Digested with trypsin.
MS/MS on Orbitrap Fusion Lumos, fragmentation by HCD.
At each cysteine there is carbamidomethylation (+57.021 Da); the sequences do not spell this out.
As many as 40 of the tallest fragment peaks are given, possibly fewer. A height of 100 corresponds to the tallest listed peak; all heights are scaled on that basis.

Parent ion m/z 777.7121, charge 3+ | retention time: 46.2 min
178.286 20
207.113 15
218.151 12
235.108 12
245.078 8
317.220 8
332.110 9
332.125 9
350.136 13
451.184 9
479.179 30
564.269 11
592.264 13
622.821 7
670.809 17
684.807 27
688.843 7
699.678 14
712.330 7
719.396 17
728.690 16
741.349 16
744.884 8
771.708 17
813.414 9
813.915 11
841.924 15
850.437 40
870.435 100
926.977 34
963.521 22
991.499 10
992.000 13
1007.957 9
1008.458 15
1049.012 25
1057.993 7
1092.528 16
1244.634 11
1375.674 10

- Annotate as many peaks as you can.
  y2 218.151, y3 317.220, y7 719.396, y8 850.437, y9 963.521, y12 1244.634, y12(2+) 622.821, y13 1375.674, y14(2+) 744.884, y15(2+) 813.414, y16(2+) 841.924, y17(2+) 870.435, y18(2+) 926.977, y19(2+) 991.499, y20(2+) 1049.012, y20(3+) 699.678, y21(2+) 1092.528, y21(3+) 728.690, b2 235.108, b3 350.136, b4 479.179, b5 592.264, b13(2+) 684.807, b14(2+) 741.349, b19(2+) 1007.957, b3-H2O 332.125, a2 207.113, a4 451.184, a5 564.269, parent-H2O(3+) 771.708, internal DE 245.078, internal SDE 332.110, y15(2+) M+1 813.915, y19(2+) M+1 992.000, b19(2+) M+1 1008.458

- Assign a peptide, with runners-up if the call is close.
  FSDEIGGHLMSGHIMTTAEVAK [very high, 99%]